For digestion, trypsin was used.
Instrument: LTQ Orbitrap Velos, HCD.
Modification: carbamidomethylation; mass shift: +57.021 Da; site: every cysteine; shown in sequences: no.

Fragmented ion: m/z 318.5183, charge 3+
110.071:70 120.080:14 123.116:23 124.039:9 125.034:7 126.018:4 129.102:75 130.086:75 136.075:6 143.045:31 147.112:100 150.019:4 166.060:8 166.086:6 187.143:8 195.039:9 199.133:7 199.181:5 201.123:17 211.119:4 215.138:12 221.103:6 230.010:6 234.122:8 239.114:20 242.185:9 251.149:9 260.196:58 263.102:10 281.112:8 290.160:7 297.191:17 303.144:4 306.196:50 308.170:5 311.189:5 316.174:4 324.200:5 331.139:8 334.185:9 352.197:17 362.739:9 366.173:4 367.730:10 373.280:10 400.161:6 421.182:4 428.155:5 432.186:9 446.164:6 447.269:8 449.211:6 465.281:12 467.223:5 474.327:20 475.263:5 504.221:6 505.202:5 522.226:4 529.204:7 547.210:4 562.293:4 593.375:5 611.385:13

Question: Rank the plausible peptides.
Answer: NDIHTLLK
Probability: 99%

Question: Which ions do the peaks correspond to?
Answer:
* 110.071 = immonium H
* 129.102 = y1-H2O
* 130.086 = y1-NH3
* 147.112 = y1
* 187.143 = y3++
* 211.119 = internal HT-CO
* 215.138 = internal TL
* 221.103 = internal HT-H2O
* 239.114 = internal HT
* 242.185 = y2-H2O
* 251.149 = internal IH
* 260.196 = y2
* 297.191 = y5-H2O++
* 306.196 = y5++
* 334.185 = internal IHT-H2O
* 352.197 = internal IHT
* 362.739 = y6++
* 366.173 = internal DIH
* 373.280 = y3
* 465.281 = internal IHTL
* 467.223 = internal DIHT
* 474.327 = y4
* 593.375 = y5-H2O
* 611.385 = y5